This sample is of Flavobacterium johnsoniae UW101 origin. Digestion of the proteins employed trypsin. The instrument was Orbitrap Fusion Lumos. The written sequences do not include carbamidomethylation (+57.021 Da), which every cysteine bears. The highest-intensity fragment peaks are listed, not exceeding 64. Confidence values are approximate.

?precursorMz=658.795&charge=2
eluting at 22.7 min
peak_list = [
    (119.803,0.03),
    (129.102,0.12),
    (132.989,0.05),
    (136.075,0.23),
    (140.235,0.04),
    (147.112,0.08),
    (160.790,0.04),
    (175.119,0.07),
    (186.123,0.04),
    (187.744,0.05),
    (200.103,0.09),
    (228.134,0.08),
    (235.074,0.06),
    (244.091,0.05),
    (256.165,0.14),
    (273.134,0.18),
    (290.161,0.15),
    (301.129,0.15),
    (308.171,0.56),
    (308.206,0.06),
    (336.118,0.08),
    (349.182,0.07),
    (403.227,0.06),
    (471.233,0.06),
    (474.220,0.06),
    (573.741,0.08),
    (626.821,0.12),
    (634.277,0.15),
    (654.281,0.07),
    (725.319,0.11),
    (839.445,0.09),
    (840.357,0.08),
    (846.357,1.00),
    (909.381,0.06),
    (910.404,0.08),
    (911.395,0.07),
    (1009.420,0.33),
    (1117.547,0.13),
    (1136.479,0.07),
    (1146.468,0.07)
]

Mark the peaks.
175.12  y1 +R
634.28  y5
846.36  y7 +PD
1009.42  y8 +Y
1146.47  y9 +H
573.74  y9++
308.17  b3 +GIH
471.23  b4 +Y
290.16  b3-H2O
244.09  NE internal
273.13  HY-CO internal
301.13  HY internal
136.08  imm(Y)

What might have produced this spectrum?
GIHYPDNESER (confidence 0.99)

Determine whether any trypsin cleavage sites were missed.
No missed sites.